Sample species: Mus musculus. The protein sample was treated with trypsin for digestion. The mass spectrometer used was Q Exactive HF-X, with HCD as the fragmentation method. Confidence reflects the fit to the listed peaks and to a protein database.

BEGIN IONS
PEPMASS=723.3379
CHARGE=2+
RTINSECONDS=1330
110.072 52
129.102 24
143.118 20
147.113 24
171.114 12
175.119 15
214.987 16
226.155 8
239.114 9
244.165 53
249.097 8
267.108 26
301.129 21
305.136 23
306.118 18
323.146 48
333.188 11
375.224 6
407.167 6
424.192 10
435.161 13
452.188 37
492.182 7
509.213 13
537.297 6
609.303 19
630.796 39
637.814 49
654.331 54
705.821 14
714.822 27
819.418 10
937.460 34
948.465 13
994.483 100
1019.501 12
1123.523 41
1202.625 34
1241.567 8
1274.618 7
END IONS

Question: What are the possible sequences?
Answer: ANHEGPWPSHGTR
Certainty: confident

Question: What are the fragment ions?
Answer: 175.119 y1 +R, 333.188 y3 +GT, 654.331 y6 +PSH, 937.460 y8 +PW, 994.483 y9 +G, 1123.523 y10 +E, 630.796 y11^2 +H, 323.146 b3 +ANH, 452.188 b4 +E, 509.213 b5 +G, 305.136 b3-H2O, 306.118 b3-NH3, 435.161 b4-NH3, 492.182 b5-NH3, 424.192 a4, 714.822 prec-NH3^2, 239.114 int(HE-CO), 249.097 int(HE-H2O), 267.108 int(HE), 110.072 immonium H

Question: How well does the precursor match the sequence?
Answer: Theoretical m/z = 723.3371, thus error = +1.1 ppm.

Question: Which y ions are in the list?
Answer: y1, y3, y6, y8, y9, y10 and y11.

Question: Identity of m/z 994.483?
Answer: The peak at m/z 994.483 is y9: the last 9 residues (GPWPSHGTR), charge 1+.